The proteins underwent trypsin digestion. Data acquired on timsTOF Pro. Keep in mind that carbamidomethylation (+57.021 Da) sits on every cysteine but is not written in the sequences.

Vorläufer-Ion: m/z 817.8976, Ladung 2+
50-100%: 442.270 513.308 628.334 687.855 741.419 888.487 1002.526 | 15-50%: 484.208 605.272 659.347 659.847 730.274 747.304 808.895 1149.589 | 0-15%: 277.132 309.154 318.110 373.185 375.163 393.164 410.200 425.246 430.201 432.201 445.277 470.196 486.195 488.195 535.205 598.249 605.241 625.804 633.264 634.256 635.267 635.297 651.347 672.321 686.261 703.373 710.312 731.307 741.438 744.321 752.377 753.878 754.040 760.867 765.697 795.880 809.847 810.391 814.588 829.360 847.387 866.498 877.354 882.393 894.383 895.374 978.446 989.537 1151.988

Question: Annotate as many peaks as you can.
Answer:
b3: 318.110
int(GPAF): 373.185
y4-17: 425.246
int(PAFN): 430.201
y4: 442.270
b5: 486.195
y5: 513.308
a6: 605.272
y6: 628.334
b6: 633.264
y12^2+: 659.347
y12^2+ 13C: 659.847
y13^2+: 687.855
b7-17: 730.274
y7: 741.419
b7: 747.304
y14^2+: 752.377
p-18^2+: 808.895
b8-17: 877.354
y8: 888.487
b8: 894.383
y9: 1002.526
y10: 1149.589

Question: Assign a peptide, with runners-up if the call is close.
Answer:
* MEGPAFNFLDAPAVR: confident

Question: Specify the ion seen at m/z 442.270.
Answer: The peak at m/z 442.270 is y4: the last 4 residues (PAVR), charge 1+.

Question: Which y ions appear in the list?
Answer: y4, y5, y6, y7, y8, y9, y10, y12, y13 and y14.

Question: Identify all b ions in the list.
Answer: b3, b5, b6, b7 and b8.

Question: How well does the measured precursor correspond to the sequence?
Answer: Theoretical m/z = 817.9034, thus error = -7.1 ppm.